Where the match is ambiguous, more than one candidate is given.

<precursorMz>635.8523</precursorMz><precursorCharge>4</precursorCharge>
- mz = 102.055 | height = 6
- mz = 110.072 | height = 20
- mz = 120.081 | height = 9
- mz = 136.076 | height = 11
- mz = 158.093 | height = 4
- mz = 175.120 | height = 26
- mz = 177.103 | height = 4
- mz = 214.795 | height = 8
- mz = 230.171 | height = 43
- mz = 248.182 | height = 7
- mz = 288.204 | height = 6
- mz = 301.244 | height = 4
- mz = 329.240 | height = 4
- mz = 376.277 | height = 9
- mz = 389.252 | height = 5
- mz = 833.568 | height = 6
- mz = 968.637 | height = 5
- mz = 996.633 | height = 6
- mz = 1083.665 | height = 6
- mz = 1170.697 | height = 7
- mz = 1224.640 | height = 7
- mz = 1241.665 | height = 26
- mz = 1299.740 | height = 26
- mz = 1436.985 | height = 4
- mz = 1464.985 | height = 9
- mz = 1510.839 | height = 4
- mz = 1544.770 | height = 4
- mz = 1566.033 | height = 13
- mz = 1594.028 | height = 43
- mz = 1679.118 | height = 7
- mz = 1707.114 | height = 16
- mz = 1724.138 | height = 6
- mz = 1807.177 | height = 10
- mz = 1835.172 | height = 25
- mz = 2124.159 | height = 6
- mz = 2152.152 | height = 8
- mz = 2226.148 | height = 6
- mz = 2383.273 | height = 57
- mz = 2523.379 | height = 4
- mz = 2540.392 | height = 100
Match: [TMT6plex]-VK[TMT6plex]FYSSEPNNLREELTR, confident, 99%
Calculated monoisotopic mass: 2539.3800 Da | Mass error: +0.0 ppm | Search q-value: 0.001 | Organism: Homo sapiens
Fragment matches: 102.055 [imm(E)], 120.081 [imm(F)], 136.076 [imm(Y)], 158.093 [y1-NH3], 175.120 [y1], 230.171 [cleaved tag], 301.244 [a1], 329.240 [b1], 389.252 [y3], 833.568 [b3], 968.637 [a4], 996.633 [b4], 1083.665 [b5], 1170.697 [b6], 1224.640 [y10-NH3], 1241.665 [y10], 1299.740 [b7], 1510.839 [b9], 1544.770 [y13], 2124.159 [a14], 2152.152 [b14], 2540.392 [prec]

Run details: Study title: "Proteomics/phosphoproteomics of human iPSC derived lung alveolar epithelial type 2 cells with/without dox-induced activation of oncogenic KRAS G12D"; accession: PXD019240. Organism of origin: Homo sapiens. Experimental condition: strain: iPSC line with NKX2-1 GFP and SFTPC tdTomato reporters; material: iPSC-derived alveolar epithelial type 2 cells; genotype: doxycycline-inducible KRAS G12D in AAVS1; extract: whole proteome; tmt mix: doxycycline vs vehicle. The protease used was trypsin. The instrument was Q Exactive HF-X. Note that fragments of known charge are reported as if singly charged.